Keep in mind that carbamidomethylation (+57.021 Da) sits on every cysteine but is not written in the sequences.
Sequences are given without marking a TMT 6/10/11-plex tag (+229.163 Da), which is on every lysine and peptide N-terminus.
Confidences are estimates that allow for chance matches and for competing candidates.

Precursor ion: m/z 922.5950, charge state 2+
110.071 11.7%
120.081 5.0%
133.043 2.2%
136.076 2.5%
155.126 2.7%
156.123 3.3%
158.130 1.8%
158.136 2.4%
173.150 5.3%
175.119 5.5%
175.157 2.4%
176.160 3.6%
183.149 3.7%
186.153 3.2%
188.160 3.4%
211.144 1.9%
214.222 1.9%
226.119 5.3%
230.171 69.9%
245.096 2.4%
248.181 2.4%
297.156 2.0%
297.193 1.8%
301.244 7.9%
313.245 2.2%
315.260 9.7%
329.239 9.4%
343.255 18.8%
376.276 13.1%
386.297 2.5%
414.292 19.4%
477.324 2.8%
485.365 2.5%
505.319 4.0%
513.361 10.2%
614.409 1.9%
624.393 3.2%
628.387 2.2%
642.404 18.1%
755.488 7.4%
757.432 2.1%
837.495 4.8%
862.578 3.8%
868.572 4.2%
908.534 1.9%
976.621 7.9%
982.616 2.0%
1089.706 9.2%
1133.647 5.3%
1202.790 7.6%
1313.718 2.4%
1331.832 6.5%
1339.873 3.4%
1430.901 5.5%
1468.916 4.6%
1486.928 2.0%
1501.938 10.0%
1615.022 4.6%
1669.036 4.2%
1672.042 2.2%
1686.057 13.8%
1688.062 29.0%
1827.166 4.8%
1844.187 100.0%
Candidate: LAVEILNKEK (near certain, 99%)
Precursor error: +0.2 ppm
Cleavages seen: 9 of 9
Protein match: Interferon-induced, double-stranded RNA-activated protein kinase (EIF2AK2, P19525)
Species: Homo sapiens
Interpreted peaks:
376.276 → y1
505.319 → y2
862.578 → y3
976.621 → y4
1089.706 → y5
1202.790 → y6
1331.832 → y7
1430.901 → y8
1501.938 → y9
343.255 → b1
414.292 → b2
513.361 → b3
642.404 → b4
755.488 → b5
868.572 → b6
982.616 → b7
1339.873 → b8
1468.916 → b9
624.393 → b4-H2O
315.260 → a1
386.297 → a2
485.365 → a3
614.409 → a4
1844.187 → precursor
230.171 → whole tag

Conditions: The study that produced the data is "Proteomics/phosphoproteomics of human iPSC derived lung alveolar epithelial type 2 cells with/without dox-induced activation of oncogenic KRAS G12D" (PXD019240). Biological source: Homo sapiens. Sample conditions: strain: iPSC line with NKX2-1 GFP and SFTPC tdTomato reporters; material: iPSC-derived alveolar epithelial type 2 cells; genotype: doxycycline-inducible KRAS G12D in AAVS1; extract: whole proteome; tmt mix: doxycycline vs vehicle. Enzymatic digestion was performed using trypsin. Data were collected on Q Exactive HF-X. Peaks come from MaxQuant's processed lists, in which most multiply charged fragments are given as 1+.